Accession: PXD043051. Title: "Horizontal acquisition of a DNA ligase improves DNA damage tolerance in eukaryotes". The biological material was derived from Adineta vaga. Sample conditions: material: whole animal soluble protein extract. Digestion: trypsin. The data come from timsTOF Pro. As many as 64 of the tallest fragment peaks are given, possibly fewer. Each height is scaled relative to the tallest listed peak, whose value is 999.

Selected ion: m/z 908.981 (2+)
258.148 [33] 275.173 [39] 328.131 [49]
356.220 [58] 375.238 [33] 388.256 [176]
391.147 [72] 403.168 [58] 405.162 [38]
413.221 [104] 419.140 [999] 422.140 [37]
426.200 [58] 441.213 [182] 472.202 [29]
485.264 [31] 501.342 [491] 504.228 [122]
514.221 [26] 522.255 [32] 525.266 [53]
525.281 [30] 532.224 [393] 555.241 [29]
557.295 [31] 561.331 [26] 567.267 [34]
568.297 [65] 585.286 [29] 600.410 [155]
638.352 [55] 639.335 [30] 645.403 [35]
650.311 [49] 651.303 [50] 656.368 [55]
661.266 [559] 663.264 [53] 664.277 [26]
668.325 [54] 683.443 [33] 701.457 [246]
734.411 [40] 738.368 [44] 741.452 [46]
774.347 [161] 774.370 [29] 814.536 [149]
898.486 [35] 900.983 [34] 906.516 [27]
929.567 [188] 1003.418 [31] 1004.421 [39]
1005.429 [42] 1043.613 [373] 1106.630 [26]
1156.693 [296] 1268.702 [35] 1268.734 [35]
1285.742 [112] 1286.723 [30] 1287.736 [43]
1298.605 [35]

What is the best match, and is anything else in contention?
(-17.03)-QFC(+57.02)LELNDLTVLLQK, probability 99%

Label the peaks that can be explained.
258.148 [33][y2-NH3+] 275.173 [39][y2+] 328.131 [49][none]
356.220 [58][LEL internal] 375.238 [33][none] 388.256 [176][y3+]
391.147 [72][a3+] 403.168 [58][C(+57.02)LE internal] 405.162 [38][none]
413.221 [104][none] 419.140 [999][b3+] 422.140 [37][none]
426.200 [58][none] 441.213 [182][none] 472.202 [29][ELND internal]
485.264 [31][none] 501.342 [491][y4+] 504.228 [122][a4+]
514.221 [26][none] 522.255 [32][none] 525.266 [53][none]
525.281 [30][none] 532.224 [393][b4+] 555.241 [29][none]
557.295 [31][none] 561.331 [26][none] 567.267 [34][none]
568.297 [65][none] 585.286 [29][none] 600.410 [155][y5+]
638.352 [55][none] 639.335 [30][none] 645.403 [35][none]
650.311 [49][none] 651.303 [50][none] 656.368 [55][none]
661.266 [559][b5+] 663.264 [53][none] 664.277 [26][none]
668.325 [54][none] 683.443 [33][y6-H2O+] 701.457 [246][y6+]
734.411 [40][none] 738.368 [44][none] 741.452 [46][none]
774.347 [161][b6+] 774.370 [29][none] 814.536 [149][y7+]
898.486 [35][none] 900.983 [34][none] 906.516 [27][none]
929.567 [188][y8+] 1003.418 [31][b8+] 1004.421 [39][b8+ iso1]
1005.429 [42][b8+ iso2] 1043.613 [373][y9+] 1106.630 [26][none]
1156.693 [296][y10+] 1268.702 [35][y11-NH3+] 1268.734 [35][none]
1285.742 [112][y11+] 1286.723 [30][none] 1287.736 [43][none]
1298.605 [35][b11-H2O+]

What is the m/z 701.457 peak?
At m/z 701.457: y6+, corresponding to the last 6 residues (TVLLQK), charge 1+.